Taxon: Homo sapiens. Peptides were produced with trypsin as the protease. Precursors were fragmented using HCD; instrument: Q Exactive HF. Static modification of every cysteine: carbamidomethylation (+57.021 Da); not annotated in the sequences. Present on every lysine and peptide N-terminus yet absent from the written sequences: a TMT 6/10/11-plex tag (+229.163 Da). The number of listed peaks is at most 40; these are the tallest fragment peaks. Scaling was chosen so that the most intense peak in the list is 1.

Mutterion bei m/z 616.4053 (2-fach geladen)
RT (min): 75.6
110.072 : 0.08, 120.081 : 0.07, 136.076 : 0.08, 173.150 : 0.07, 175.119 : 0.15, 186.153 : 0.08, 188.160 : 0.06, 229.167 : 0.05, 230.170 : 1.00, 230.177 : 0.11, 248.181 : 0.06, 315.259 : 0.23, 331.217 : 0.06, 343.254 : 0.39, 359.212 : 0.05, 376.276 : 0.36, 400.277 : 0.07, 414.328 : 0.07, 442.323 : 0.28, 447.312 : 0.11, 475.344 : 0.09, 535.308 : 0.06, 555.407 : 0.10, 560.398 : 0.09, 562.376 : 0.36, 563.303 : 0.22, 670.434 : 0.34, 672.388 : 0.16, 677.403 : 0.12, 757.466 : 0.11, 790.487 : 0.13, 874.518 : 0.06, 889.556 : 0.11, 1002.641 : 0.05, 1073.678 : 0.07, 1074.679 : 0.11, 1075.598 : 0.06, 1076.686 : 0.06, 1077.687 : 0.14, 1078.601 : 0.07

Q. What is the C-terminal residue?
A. K, that is, lysine.

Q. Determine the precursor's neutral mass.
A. That works out to 1230.796 Da: (m/z − 1.00728) × 2.

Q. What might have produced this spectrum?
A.
1. LVLDSVK [99%]

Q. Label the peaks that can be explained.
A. tag ion (230.170), a1+ (315.259), b1+ (343.254), y1+ (376.276), a2+ (414.328), b2+ (442.323), y2+ (475.344), b3+ (555.407), y3+ (562.376), b4+ (670.434), y4+ (677.403), b5+ (757.466), y5+ (790.487), y6+ (889.556)